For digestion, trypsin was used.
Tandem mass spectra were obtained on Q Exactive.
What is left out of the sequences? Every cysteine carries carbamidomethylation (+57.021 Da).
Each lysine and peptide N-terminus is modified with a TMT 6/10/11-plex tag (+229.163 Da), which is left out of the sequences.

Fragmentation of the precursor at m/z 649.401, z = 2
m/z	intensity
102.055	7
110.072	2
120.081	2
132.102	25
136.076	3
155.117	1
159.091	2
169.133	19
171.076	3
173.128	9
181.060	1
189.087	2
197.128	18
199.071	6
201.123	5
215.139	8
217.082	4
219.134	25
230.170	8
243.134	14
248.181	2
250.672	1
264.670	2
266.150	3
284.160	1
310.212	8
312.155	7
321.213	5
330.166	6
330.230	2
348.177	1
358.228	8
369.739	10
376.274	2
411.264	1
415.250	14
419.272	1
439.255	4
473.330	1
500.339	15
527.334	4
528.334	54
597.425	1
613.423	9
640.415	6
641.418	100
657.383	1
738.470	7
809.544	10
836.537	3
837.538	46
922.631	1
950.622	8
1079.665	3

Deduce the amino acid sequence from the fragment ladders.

From precursor m/z 649.401 and charge 2+, the neutral mass comes to 1296.787 Da.

y ladder as read from the C-terminus, with water plus a proton (19.018) as the base:
y1 132.102: +113.084 = L/I
y2 219.134: +87.032 = S
y3 348.177: +129.043 = E
y? 657.383: +309.206 = residues left unassigned
Spacing between the final y ion and MH+: 640.41 = residues left unassigned

b series, read from the N-terminus, beginning at a proton (1.007):
b1 358.228: +357.221 = Q with the terminal +229.16
b2 415.250: +57.022 = G
b3 528.334: +113.084 = L/I
b4 641.418: +113.084 = L/I
b5 738.470: +97.052 = P
b6 837.538: +99.068 = V
b7 950.622: +113.084 = L/I
b8 1079.665: +129.043 = E
Step from the last b ion to MH+ less water: 200.12 = a gap, perhaps L/I + S, or T + V

The matched sequence, QGLLPVLESL, has a theoretical mass of 1296.786 Da. The ladders do not distinguish L from I.

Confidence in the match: 99%
Assigned peaks:
- b4, 641.418
- b3, 528.334
- b6, 837.538
- y2, 219.134
- y1, 132.102
- internal-PV-28, 169.133
- internal-PV, 197.128
- a3, 500.339
- internal-LE, 243.134
- b2, 415.250
- a6, 809.544
- a4, 613.423
- internal-LE-28, 215.139
- internal-LPV, 310.212
- cleaved tag, 230.170
- b7, 950.622
- b1, 358.228
- immonium E, 102.055
- b5, 738.470
- y3-18, 330.166
- internal-ES-18, 199.071
- y2-18, 201.123
- internal-PVLE, 439.255
- internal-ES, 217.082
- b8, 1079.665
- a1, 330.230
- internal-ES-28, 189.087
- a7, 922.631
- y3, 348.177
- y6, 657.383